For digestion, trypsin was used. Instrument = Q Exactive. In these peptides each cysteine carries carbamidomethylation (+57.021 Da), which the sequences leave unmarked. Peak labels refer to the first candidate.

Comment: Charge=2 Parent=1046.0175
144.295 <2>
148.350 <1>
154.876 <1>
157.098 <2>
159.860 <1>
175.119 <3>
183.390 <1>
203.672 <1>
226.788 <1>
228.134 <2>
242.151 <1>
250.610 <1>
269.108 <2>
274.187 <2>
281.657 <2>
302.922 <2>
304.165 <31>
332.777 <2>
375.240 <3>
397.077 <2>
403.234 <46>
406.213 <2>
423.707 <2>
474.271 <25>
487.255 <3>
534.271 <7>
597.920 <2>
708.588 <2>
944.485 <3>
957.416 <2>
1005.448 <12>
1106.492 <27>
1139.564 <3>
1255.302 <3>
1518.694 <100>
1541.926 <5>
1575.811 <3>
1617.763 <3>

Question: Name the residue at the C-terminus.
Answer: That is arginine (R).

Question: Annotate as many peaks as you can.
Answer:
* 175.119 = y1
* 274.187 = y2
* 534.271 = y4
* 1005.448 = y8
* 1106.492 = y9
* 1518.694 = y13
* 1617.763 = y14
* 157.098 = b1
* 304.165 = b2
* 403.234 = b3
* 474.271 = b4
* 375.240 = a3

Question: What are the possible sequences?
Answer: [+43.0058]-LFVAVPSLDTPVCDMEVR
How sure: 85%

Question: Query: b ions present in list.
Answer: b1, b2, b3 and b4.

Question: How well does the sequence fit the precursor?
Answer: Calculated m/z: 1046.0161; error: +1.3 ppm.

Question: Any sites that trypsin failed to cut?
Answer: None.

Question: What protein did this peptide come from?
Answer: Thiol peroxidase (FUT82_11250, A0AAE6IV94, Treponema phagedenis), residues 46 to 63; number of other genes with the same peptide: 1.